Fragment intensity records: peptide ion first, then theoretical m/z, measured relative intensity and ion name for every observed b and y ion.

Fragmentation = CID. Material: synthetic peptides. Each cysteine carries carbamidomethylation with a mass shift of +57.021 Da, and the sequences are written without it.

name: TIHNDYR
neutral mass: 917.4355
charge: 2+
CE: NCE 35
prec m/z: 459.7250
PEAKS
- [175.12:0.01] = y1
- [215.14:0.03] = b2
- [291.14:0.01] = b5 2+
- [338.18:0.66] = y2
- [352.66:1.00] = y5 2+
- [372.67:0.01] = b6 2+
- [409.20:0.03] = y6 2+
- [453.21:0.03] = y3
- [466.24:0.01] = b4
- [567.25:0.13] = y4
- [581.27:0.54] = b5
- [704.31:0.25] = y5
- [744.33:0.01] = b6
//

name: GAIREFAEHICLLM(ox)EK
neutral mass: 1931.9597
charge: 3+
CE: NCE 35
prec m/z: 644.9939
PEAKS
- [242.15:0.01] = b3
- [264.15:0.01] = b5 2+
- [276.16:0.03] = y2
- [325.18:0.01] = y5 2+
- [337.68:0.02] = b6 2+
- [373.20:0.01] = b7 2+
- [398.25:0.34] = b4
- [405.20:0.02] = y6 2+
- [423.19:0.10] = y3
- [461.74:0.06] = y7 2+
- [506.25:0.76] = b9 2+
- [527.29:0.04] = b5
- [530.27:0.16] = y8 2+
- [562.80:0.35] = b10 2+
- [594.79:0.05] = y9 2+
- [630.31:0.12] = y10 2+
- [649.36:0.04] = y5
- [674.36:0.05] = b6
- [699.35:0.16] = b12 2+
- [703.84:0.07] = y11 2+
- [745.40:0.22] = b7
- [755.90:0.17] = b13 2+
- [768.37:1.00] = y12 2+
- [809.39:0.48] = y6
- [829.41:0.20] = b14 2+
- [846.42:0.07] = y13 2+
- [874.44:0.36] = b8
- [893.93:0.23] = b15 2+
- [902.96:0.12] = y14 2+
- [922.47:0.22] = y7
- [938.48:0.02] = y15 2+
- [1011.50:0.15] = b9
- [1059.53:0.01] = y8
- [1124.58:0.03] = b10
- [1188.58:0.01] = y9
- [1284.62:0.01] = b11
- [1397.70:0.01] = b12
- [1510.78:0.01] = b13
//

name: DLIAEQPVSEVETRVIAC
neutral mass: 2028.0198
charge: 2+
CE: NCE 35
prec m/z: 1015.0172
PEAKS
- [342.20:0.06] = b3
- [363.17:0.04] = y3
- [413.24:0.06] = b4
- [462.24:0.04] = y4
- [538.77:0.02] = y9 2+
- [542.28:0.13] = b5
- [582.29:0.01] = y10 2+
- [618.34:0.18] = y5
- [670.34:0.27] = b6
- [719.39:0.23] = y6
- [744.38:0.05] = y13 2+
- [767.39:0.03] = b7
- [784.40:0.25] = b14 2+
- [808.90:0.03] = y14 2+
- [833.94:0.91] = b15 2+
- [844.42:0.10] = y15 2+
- [848.43:0.28] = y7
- [866.46:0.17] = b8
- [890.48:1.00] = b16 2+
- [900.96:0.10] = y16 2+
- [926.00:0.94] = b17 2+
- [947.50:0.14] = y8
- [953.49:0.06] = b9
- [957.50:0.03] = y17 2+
- [1076.54:0.08] = y9
- [1082.54:0.09] = b10
- [1163.57:0.24] = y10
- [1181.60:0.22] = b11
- [1262.64:0.02] = y11
- [1310.65:0.10] = b12
- [1359.69:0.76] = y12
- [1411.70:0.08] = b13
- [1487.75:0.14] = y13
- [1567.80:0.09] = b14
- [1616.79:0.04] = y14
- [1666.86:0.16] = b15
- [1687.83:0.04] = y15
- [1779.95:0.28] = b16
- [1800.92:0.01] = y16
- [1850.99:0.02] = b17
//

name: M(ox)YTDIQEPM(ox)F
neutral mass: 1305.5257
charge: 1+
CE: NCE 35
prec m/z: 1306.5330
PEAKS
- [410.17:0.16] = y3
- [412.15:0.01] = b3
- [527.18:0.05] = b4
- [539.22:0.04] = y4
- [640.26:0.09] = b5
- [667.28:0.10] = y5
- [768.32:0.08] = b6
- [780.36:0.03] = y6
- [895.39:0.02] = y7
- [897.37:1.00] = b7
- [994.42:0.01] = b8
- [996.43:0.03] = y8
- [1141.45:0.09] = b9
- [1159.50:0.01] = y9
//

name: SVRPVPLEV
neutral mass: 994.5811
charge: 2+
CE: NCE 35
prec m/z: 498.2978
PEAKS
- [187.11:0.01] = b2
- [247.13:0.04] = y2
- [270.17:0.01] = b5 2+
- [318.70:0.02] = b6 2+
- [343.21:0.05] = b3
- [360.21:0.01] = y3
- [375.24:0.04] = b7 2+
- [405.25:0.01] = y7 2+
- [439.76:1.00] = b8 2+
- [440.26:1.00] = b4
- [454.78:0.01] = y8 2+
- [457.27:0.23] = y4
- [539.33:0.29] = b5
- [556.33:0.01] = y5
- [636.38:0.01] = b6
- [653.39:0.04] = y6
- [749.47:0.16] = b7
- [809.49:0.01] = y7
- [878.51:0.12] = b8
- [908.56:0.01] = y8
//

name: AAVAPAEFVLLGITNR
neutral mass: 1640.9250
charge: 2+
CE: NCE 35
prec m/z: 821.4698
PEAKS
- [242.15:0.02] = b3
- [289.16:0.05] = y2
- [313.19:0.07] = b4
- [390.21:0.20] = y3
- [410.24:0.01] = b5
- [443.28:0.01] = y8 2+
- [481.28:0.02] = b6
- [503.29:0.20] = y4
- [560.32:1.00] = y5
- [581.33:0.01] = y10 2+
- [610.32:0.05] = b7
- [665.38:0.43] = y12 2+
- [673.40:0.28] = y6
- [700.90:0.28] = y13 2+
- [750.43:0.03] = y14 2+
- [757.39:0.08] = b8
- [786.48:0.23] = y7
- [856.46:0.15] = b9
- [885.55:0.09] = y8
- [969.54:0.21] = b10
- [1032.62:0.13] = y9
- [1082.62:0.67] = b11
- [1139.65:0.20] = b12
- [1161.66:0.05] = y10
- [1232.70:0.02] = y11
- [1252.73:0.20] = b13
- [1329.75:0.64] = y12
- [1353.78:0.07] = b14
- [1400.79:0.06] = y13
- [1467.82:0.01] = b15
- [1499.86:0.01] = y14
//

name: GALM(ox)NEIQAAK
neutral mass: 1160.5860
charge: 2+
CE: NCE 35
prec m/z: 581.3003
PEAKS
- [218.15:0.08] = y2
- [242.15:0.09] = b3
- [265.67:0.01] = y5 2+
- [289.19:0.29] = y3
- [330.19:0.01] = y6 2+
- [387.21:0.01] = y7 2+
- [389.19:0.23] = b4
- [417.25:0.38] = y4
- [460.73:0.27] = y8 2+
- [503.23:0.05] = b5
- [517.27:1.00] = y9 2+
- [530.33:0.33] = y5
- [552.79:0.07] = y10 2+
- [632.27:0.11] = b6
- [659.37:0.16] = y6
- [745.35:0.17] = b7
- [773.42:0.55] = y7
- [873.41:0.24] = b8
- [920.45:0.24] = y8
- [944.45:0.18] = b9
- [1015.49:0.55] = b10
- [1033.53:0.10] = y9
//

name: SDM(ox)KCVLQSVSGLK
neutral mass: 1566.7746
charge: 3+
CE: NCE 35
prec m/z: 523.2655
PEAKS
- [147.11:0.01] = y1
- [159.11:0.01] = y3 2+
- [202.63:0.01] = y4 2+
- [203.07:0.06] = b2
- [252.16:0.01] = y5 2+
- [260.20:0.02] = y2
- [317.22:0.07] = y3
- [319.62:0.03] = b5 2+
- [359.71:0.14] = y7 2+
- [369.15:0.24] = b6 2+
- [404.25:0.25] = y4
- [416.25:0.25] = y8 2+
- [425.69:0.68] = b7 2+
- [465.78:0.04] = y9 2+
- [478.20:0.03] = b4
- [489.72:0.57] = b8 2+
- [503.32:0.26] = y5
- [533.24:0.09] = b9 2+
- [582.77:0.07] = b10 2+
- [590.35:0.89] = y6
- [609.85:0.08] = y11 2+
- [626.29:0.11] = b11 2+
- [638.23:0.05] = b5
- [654.80:0.04] = b12 2+
- [683.37:0.42] = y12 2+
- [718.41:1.00] = y7
- [737.30:0.35] = b6
- [740.88:0.01] = y13 2+
- [831.49:0.11] = y8
- [850.38:0.18] = b7
- [978.44:0.01] = b8
//

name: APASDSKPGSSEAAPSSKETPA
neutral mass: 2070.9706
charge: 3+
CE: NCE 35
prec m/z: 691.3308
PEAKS
- [240.13:0.02] = b3
- [288.16:0.02] = y3
- [327.17:0.01] = b4
- [329.16:0.01] = b7 2+
- [360.18:0.01] = y7 2+
- [377.69:0.01] = b8 2+
- [406.20:0.01] = b9 2+
- [408.71:0.27] = y8 2+
- [417.20:0.01] = y4
- [442.19:0.04] = b5
- [444.23:0.03] = y9 2+
- [449.72:0.01] = b10 2+
- [479.75:0.01] = y10 2+
- [493.23:0.01] = b11 2+
- [529.23:0.07] = b6
- [545.29:0.02] = y5
- [557.75:0.07] = b12 2+
- [593.27:0.14] = b13 2+
- [628.79:0.65] = b14 2+
- [631.30:0.02] = y13 2+
- [632.33:0.04] = y6
- [657.32:0.10] = b7
- [708.34:0.04] = y15 2+
- [719.36:0.04] = y7
- [720.83:0.02] = b16 2+
- [754.37:0.01] = b8
- [764.35:0.01] = b17 2+
- [772.38:0.04] = y16 2+
- [811.39:0.01] = b9
- [816.41:1.00] = y8
- [828.40:0.02] = b18 2+
- [873.41:0.04] = y18 2+
- [887.45:0.10] = y9
- [892.92:0.05] = b19 2+
- [898.43:0.02] = b10
- [916.93:0.17] = y19 2+
- [943.44:0.93] = b20 2+
- [952.45:0.27] = y20 2+
- [958.48:0.05] = y10
- [985.46:0.01] = b11
- [991.97:0.01] = b21 2+
- [1000.97:0.02] = y21 2+
- [1087.53:0.01] = y11
- [1114.50:0.02] = b12
- [1174.56:0.01] = y12
- [1185.54:0.04] = b13
- [1256.58:0.13] = b14
- [1261.59:0.01] = y13
- [1318.61:0.01] = y14
- [1353.63:0.01] = b15
- [1415.66:0.01] = y15
- [1440.66:0.01] = b16
- [1527.69:0.01] = b17
//

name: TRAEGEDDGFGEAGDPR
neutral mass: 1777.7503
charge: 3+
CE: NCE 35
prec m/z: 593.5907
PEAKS
- [175.12:0.03] = y1
- [194.10:0.01] = y3 2+
- [222.61:0.01] = y4 2+
- [258.13:0.04] = y5 2+
- [258.16:0.04] = b2
- [272.17:0.41] = y2
- [322.65:0.01] = y6 2+
- [329.19:0.02] = b3
- [351.16:0.05] = y7 2+
- [380.17:0.02] = b7 2+
- [387.20:0.06] = y3
- [424.70:0.03] = y8 2+
- [444.22:0.24] = y4
- [453.21:0.04] = y9 2+
- [458.24:0.04] = b4
- [466.19:0.06] = b9 2+
- [510.72:0.06] = y10 2+
- [515.26:0.31] = y5
- [539.73:0.24] = b10 2+
- [568.24:0.18] = y11 2+
- [632.76:0.35] = y12 2+
- [644.30:0.12] = y6
- [661.27:0.08] = y13 2+
- [668.28:0.56] = b13 2+
- [696.79:0.09] = b14 2+
- [701.32:0.20] = y7
- [725.79:0.05] = y14 2+
- [754.30:1.00] = b15 2+
- [759.33:0.08] = b7
- [761.31:0.05] = y15 2+
- [802.83:0.06] = b16 2+
- [839.36:0.03] = y16 2+
- [848.39:0.02] = y8
- [874.35:0.04] = b8
- [905.41:0.02] = y9
- [931.38:0.04] = b9
- [1020.44:0.01] = y10
- [1078.44:0.05] = b10
- [1135.47:0.01] = y11
- [1264.51:0.01] = y12
- [1392.57:0.01] = b14
//

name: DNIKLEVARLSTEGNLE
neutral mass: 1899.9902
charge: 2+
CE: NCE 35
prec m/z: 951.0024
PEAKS
- [343.16:0.07] = b3
- [375.19:0.01] = y3
- [432.21:0.04] = y4
- [442.25:0.01] = b8 2+
- [471.26:0.06] = b4
- [520.30:0.02] = b9 2+
- [545.28:0.01] = y10 2+
- [561.25:0.08] = y5
- [576.84:0.05] = b10 2+
- [584.34:0.22] = b5
- [594.81:0.01] = y11 2+
- [620.36:0.03] = b11 2+
- [659.34:0.02] = y12 2+
- [662.30:0.25] = y6
- [713.38:0.23] = b6
- [735.40:0.44] = b13 2+
- [749.33:0.17] = y7
- [763.91:0.18] = b14 2+
- [779.93:0.23] = y14 2+
- [812.45:0.46] = b7
- [820.93:0.74] = b15 2+
- [836.47:0.20] = y15 2+
- [862.42:0.20] = y8
- [877.48:1.00] = b16 2+
- [883.49:0.17] = b8
- [893.49:0.62] = y16 2+
- [1018.52:0.38] = y9
- [1039.59:0.41] = b9
- [1089.55:0.58] = y10
- [1152.67:0.53] = b10
- [1188.62:0.43] = y11
- [1239.71:0.48] = b11
- [1317.66:0.52] = y12
- [1340.75:0.21] = b12
- [1430.75:0.59] = y13
- [1469.80:0.34] = b13
- [1526.82:0.08] = b14
- [1558.84:0.10] = y14
- [1640.86:0.02] = b15
- [1671.93:0.01] = y15
- [1753.94:0.01] = b16
//

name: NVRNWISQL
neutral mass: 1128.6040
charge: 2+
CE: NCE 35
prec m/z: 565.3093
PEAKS
- [214.12:0.02] = b2
- [260.16:0.08] = y2
- [347.19:0.41] = y3
- [370.22:0.11] = b3
- [392.22:0.05] = b6 2+
- [435.73:0.05] = b7 2+
- [458.75:0.04] = y7 2+
- [460.28:0.11] = y4
- [484.26:0.06] = b4
- [499.76:0.80] = b8 2+
- [646.36:0.02] = y5
- [670.34:0.14] = b5
- [760.40:0.06] = y6
- [783.43:1.00] = b6
- [870.46:0.20] = b7
- [916.50:0.10] = y7
- [998.52:0.05] = b8
- [1015.57:0.01] = y8
//